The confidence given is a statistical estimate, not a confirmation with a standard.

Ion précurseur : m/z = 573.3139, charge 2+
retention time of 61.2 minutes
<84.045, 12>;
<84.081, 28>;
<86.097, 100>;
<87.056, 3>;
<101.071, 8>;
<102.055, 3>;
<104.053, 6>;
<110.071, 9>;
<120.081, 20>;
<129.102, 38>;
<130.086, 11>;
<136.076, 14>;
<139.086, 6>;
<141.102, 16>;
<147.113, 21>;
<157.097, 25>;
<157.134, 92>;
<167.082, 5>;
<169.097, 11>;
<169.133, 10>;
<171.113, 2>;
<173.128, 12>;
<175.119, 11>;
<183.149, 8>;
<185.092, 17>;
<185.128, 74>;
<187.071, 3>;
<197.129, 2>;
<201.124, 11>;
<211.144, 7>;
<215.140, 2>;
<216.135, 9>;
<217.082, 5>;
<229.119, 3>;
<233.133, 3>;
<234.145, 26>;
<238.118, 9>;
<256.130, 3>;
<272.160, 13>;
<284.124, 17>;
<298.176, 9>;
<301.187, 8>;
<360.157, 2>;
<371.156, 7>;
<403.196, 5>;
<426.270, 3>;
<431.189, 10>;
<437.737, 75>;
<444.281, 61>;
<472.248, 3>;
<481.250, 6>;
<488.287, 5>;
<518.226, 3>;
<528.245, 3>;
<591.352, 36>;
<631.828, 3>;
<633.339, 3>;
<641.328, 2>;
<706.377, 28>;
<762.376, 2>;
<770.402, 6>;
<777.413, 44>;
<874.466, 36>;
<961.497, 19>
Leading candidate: ALSPADFPLSK 0.99
Modified residues: none
Chemical formula: C53H84N12O16
Error: +0.4 ppm
Explained intensity: 87%
Bonds covered: 8 of 10
Species: Dreissena polymorpha
Precursor neutral mass: 1144.613 Da
Annotation:
y1+	147.113
y2+	234.145
y4+	444.281
y5+	591.352
y6+	706.377
y7+	777.413
y8+	874.466
y8++	437.737
y9+	961.497
y9++	481.250
b2+	185.128
b3+	272.160
y1-H2O+	129.102
y1-NH3+	130.086
y2-H2O+	216.135
y4-H2O+	426.270
y9-H2O++	472.248
a2+	157.134
int PA-CO	141.102
int SP-CO	157.097
int SP-H2O	167.082
int PA	169.097
int LS-CO	173.128
int PL-CO	183.149
int SP	185.092
int AD	187.071
int LS	201.124
int PL	211.144
int SPA-H2O	238.118
int SPA	256.130
int PAD	284.124
int LSP	298.176
int DFP	360.157
int SPAD	371.156
int PADF	431.189
int PADFP	528.245
int PADFPL	641.328
imm. K-NH3	84.081
imm. L/I	86.097
imm. F	120.081

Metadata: Sample origin: Dreissena polymorpha. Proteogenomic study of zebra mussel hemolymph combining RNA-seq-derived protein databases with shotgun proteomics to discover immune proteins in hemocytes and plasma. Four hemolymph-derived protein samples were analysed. The proteins had been digested by trypsin. Spectra from Q Exactive.